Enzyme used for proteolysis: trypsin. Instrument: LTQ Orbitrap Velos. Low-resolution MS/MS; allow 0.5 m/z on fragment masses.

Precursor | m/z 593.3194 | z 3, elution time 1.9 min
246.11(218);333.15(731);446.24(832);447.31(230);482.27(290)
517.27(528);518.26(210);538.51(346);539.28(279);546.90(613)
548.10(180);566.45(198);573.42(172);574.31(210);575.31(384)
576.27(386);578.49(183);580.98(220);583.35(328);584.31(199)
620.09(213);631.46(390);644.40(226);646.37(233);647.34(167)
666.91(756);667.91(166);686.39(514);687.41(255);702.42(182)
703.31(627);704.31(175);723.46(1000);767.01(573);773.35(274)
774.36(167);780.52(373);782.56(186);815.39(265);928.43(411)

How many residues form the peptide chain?
Peptide length = 16 residues.

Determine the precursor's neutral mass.
The value is 1776.936 Da, the product of (m/z − 1.00728) and 3.

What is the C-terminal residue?
The residue is arginine (R).

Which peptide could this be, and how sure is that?
LTNPLFELFGEAISAR, 99%

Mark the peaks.
* 246.11 = y(2)
* 333.15 = y(3)
* 446.24 = y(4)
* 517.27 = y(5)
* 646.37 = y(6)
* 703.31 = y(7)
* 482.27 = y(9)++
* 546.90 = y(10)++
* 620.09 = y(11)++
* 782.56 = y(14)++
* 686.39 = b(6)
* 815.39 = b(7)
* 928.43 = b(8)
* 538.51 = b(9)++
* 631.46 = b(11)++
* 666.91 = b(12)++
* 723.46 = b(13)++
* 767.01 = b(14)++
* 773.35 = y(14)-H2O++
* 447.31 = y(4) isotope
* 518.26 = y(5) isotope
* 687.41 = b(6) isotope
* 704.31 = y(7) isotope

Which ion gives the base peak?
The identity of the m/z 723.46 peak is b(13)++: the first 13 residues (LTNPLFELFGEAI), charge 2+.